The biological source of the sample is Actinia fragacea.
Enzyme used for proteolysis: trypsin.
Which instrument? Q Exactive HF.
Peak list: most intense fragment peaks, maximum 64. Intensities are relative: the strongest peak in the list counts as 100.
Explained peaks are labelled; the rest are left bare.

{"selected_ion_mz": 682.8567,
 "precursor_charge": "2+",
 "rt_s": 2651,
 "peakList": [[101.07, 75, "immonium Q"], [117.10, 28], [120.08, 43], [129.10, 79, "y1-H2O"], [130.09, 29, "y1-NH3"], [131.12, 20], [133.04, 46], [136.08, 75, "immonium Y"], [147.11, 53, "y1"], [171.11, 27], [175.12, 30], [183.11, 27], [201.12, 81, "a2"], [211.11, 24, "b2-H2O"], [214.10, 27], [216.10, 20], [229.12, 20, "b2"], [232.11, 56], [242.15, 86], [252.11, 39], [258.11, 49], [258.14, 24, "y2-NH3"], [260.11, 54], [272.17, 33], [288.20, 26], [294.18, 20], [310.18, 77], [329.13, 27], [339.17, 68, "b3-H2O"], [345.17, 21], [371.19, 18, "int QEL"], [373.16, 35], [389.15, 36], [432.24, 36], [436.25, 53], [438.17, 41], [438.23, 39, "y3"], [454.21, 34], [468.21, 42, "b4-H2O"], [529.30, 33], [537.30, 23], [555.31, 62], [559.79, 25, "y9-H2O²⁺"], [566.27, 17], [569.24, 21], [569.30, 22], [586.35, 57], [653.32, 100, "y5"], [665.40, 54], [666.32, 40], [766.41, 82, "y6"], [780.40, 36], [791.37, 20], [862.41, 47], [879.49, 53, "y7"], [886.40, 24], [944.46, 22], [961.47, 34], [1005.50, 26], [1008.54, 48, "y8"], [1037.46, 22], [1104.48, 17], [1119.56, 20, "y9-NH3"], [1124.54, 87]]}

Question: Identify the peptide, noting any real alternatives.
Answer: EVQELLSQYQK
P(correct): 0.99

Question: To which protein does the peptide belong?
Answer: Signal recognition particle 54 kDa protein (LOC116307628, A0A6P8JAB2, Actinia tenebrosa), residues 416 to 426.

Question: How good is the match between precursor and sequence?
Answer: Theory gives m/z 682.8564; the error is then +0.4 ppm.

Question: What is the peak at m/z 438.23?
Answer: The identity of the m/z 438.23 peak is y3: the last 3 residues (YQK), charge 1+.

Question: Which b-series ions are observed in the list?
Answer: b2.